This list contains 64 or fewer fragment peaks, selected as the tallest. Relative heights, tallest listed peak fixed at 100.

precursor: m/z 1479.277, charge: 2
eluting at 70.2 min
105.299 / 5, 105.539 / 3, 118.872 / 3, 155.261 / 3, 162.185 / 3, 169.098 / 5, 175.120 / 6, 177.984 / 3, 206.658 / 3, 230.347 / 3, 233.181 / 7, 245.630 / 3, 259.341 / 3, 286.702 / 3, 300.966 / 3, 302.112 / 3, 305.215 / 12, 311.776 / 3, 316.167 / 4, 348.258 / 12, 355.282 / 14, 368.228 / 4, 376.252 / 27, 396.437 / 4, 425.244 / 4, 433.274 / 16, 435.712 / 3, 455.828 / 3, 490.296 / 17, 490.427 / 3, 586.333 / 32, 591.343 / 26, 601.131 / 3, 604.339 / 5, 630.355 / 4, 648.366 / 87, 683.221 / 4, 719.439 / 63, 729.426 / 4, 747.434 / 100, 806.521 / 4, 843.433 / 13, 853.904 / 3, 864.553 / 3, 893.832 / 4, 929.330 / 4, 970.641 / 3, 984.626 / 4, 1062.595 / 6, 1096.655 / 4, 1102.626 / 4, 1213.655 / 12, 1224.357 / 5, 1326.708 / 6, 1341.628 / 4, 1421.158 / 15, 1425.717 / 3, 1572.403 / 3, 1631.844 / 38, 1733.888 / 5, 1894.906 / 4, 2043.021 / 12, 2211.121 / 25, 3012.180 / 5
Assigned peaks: int PA = 169.10, y1 = 175.12, tag ion = 305.22, int PAF = 316.17, a1 = 348.26, y3-NH3 = 368.23, b1 = 376.25, b2 = 433.27, b3 = 490.30, y6 = 586.33, b4 = 591.34, b5-H2O = 630.36, b5 = 648.37, a6 = 719.44, b6-H2O = 729.43, b6 = 747.43, y8 = 843.43, b9 = 1062.60, y12 = 1213.66, b11 = 1326.71, y16 = 1631.84, y19 = 2043.02, y21 = 2211.12
Leading candidate: (tmtpro)-AGGTGVPAFYTPTGYGTLVQEGGSPIR
Estimated confidence: 0.99
Modified residues: a TMTpro tag on the N-terminus | Theoretical neutral mass: 2956.5255 Da | Cleavages seen: 13 of 26 | Protein match: Succinyl-CoA:3-ketoacid coenzyme A transferase 2A, mitochondrial (Oxct2a, Q9JJN4) | Residues: 147-173 | Protein's organism: Mus musculus | Precursor neutral mass: 2956.539 Da | Stretches of unproven order: P7-A8, Y10-T11, P12-Y15, G16-V19, Q20-E21, G22-I26

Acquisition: Taxon: Mus musculus. Sample details: run type: fraction series; material: white adipose tissue; fraction: basic pH reverse phase fraction 40. Cleaved with trypsin. The instrument in this experiment was Q Exactive HF; ions were fragmented by HCD.